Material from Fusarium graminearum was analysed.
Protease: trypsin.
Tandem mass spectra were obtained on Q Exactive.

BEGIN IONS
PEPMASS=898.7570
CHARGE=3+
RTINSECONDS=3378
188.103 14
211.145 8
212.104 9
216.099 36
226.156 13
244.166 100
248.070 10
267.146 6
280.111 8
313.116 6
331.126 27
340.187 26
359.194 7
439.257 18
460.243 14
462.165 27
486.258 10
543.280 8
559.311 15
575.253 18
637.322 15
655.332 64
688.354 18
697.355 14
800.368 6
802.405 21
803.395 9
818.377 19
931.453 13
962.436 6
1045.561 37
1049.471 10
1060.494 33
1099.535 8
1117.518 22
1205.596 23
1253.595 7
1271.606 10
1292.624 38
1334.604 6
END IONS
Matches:
  NTDMIKDLEGPGMSC[+57.0215]FPLEVTDPK - 99%
Elemental formula: C115H184N28O40S3 | Calculated mass: 2693.2387 Da | Share of listed intensity explained: 85% | Backbone bonds with an ion: 17 of 23 | Observed mass: 2693.249 Da | Residues whose order the peaks leave open: N1-T2, K6-D7, P11-G12, F16-L18, P23-K24
Peak identities: 244.166: y2; 359.194: y3; 460.243: y4; 559.311: y5; 688.354: y6; 1045.561: y9; 1205.596: y10; 1292.624: y11; 216.099: b2; 331.126: b3; 462.165: b4; 575.253: b5; 818.377: b7; 931.453: b8; 1060.494: b9; 1117.518: b10; 1271.606: b12; 226.156: y2-18; 313.116: b3-18; 800.368: b7-18; 1253.595: b12-18; 188.103: a2; 211.145: PL internal; 212.104: GPG internal; 248.070: SC[+57.0215] internal; 340.187: PLE internal; 439.257: PLEV internal; 486.258: KDLE internal; 655.332: PLEVTD internal